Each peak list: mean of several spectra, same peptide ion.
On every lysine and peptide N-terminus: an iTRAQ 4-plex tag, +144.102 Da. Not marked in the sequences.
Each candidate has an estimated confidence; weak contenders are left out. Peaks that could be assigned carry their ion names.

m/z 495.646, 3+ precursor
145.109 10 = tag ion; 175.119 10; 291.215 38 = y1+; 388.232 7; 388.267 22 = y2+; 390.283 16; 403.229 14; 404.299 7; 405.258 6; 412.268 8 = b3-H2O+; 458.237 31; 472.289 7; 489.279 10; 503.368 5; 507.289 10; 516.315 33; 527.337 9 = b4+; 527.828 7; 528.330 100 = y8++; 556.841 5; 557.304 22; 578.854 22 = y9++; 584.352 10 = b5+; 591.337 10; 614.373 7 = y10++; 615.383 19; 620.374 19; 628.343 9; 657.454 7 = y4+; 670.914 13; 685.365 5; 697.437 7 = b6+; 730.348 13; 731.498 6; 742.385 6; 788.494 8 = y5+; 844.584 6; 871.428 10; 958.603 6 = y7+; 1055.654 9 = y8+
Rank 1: LATPGLMIRPK
Estimated probability: 99%
Mods: only the fixed ones
Molecular formula: C62[13C]6H121N17[15N]2O15S
Bonds covered: 9 of 10

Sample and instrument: The material is from Plasmodium falciparum. Peptides were fragmented with HCD.